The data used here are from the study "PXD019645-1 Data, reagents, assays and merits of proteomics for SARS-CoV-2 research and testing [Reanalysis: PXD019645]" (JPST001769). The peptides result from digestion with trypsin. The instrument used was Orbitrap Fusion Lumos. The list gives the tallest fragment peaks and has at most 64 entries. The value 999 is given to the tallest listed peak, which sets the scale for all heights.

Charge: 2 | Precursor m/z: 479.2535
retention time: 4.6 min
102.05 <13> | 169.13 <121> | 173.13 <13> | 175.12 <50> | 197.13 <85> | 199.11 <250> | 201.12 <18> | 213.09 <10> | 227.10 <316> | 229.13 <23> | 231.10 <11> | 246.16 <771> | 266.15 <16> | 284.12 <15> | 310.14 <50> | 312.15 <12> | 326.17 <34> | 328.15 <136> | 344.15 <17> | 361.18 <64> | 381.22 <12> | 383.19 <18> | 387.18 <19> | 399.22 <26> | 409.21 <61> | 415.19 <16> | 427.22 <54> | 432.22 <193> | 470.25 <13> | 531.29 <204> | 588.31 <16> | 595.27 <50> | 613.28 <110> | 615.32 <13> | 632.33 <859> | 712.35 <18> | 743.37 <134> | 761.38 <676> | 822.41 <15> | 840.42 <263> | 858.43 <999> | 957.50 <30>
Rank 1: VPETVADAR
Probability: 0.99
PTMs: none; Calculated monoisotopic mass: 956.4927 Da; Error: -0.3 ppm; Order taken from the database: none
Fragment ions: E immonium 102.05, a2 169.13, TV-28 internal 173.13, y1 175.12, b2 197.13, PE-28 internal 199.11, TV internal 201.12, ET-18 internal 213.09, PE internal 227.10, y2-17 229.13, ET internal 231.10, y2 246.16, y5^2+ 266.15, PET-18 internal 310.14, b3 326.17, PET internal 328.15, y3-17 344.15, y3 361.18, TVAD internal 387.18, a4 399.22, b4-18 409.21, y4-17 415.19, b4 427.22, y4 432.22, y5 531.29, PETVAD internal 613.28, y6 632.33, b7 712.35, y7-18 743.37, y7 761.38, y8-18 840.42, y8 858.43, p 957.50